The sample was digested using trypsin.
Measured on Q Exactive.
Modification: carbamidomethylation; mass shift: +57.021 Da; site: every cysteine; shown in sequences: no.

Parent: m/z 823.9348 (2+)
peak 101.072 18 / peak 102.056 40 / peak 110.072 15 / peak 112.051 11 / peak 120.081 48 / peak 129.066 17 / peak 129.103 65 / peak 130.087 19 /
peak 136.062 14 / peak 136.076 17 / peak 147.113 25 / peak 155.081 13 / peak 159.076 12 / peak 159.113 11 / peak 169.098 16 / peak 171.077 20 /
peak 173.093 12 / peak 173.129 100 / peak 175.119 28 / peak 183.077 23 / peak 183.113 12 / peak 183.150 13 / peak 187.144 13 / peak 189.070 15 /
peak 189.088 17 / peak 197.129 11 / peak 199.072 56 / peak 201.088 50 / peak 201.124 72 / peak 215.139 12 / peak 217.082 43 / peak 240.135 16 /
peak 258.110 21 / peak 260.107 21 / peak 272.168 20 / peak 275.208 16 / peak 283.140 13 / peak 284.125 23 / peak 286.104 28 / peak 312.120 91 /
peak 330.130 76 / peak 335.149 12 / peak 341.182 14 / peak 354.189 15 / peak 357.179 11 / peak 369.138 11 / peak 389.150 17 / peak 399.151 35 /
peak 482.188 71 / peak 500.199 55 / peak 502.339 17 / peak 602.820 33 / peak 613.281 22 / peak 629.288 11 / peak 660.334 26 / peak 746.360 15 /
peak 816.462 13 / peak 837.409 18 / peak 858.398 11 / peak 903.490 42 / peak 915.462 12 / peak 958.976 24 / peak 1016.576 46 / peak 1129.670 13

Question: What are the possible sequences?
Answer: [+42.0106]-ASESTILSNAENLKK, probability 0.99

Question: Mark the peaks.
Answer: 147.113 [y1]; 275.208 [y2]; 502.339 [y4]; 816.462 [y7]; 903.490 [y8]; 1016.576 [y9]; 1129.670 [y10]; 201.088 [b2]; 330.130 [b3]; 129.103 [y1-H2O]; 130.087 [y1-NH3]; 183.077 [b2-H2O]; 312.120 [b3-H2O]; 399.151 [b4-H2O]; 500.199 [b5-H2O]; 613.281 [b6-H2O]; 173.093 [a2]; 357.179 [ENL internal]; 102.056 [imm(E)]

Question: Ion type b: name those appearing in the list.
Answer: b2 and b3.

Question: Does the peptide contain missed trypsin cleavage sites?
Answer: 1; cleavage was missed after K14.

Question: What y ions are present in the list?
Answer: y1, y2, y4, y7, y8, y9 and y10.

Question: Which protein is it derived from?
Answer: Glutamine synthetase (gln-1, Q86ZF9), residues 2 to 16.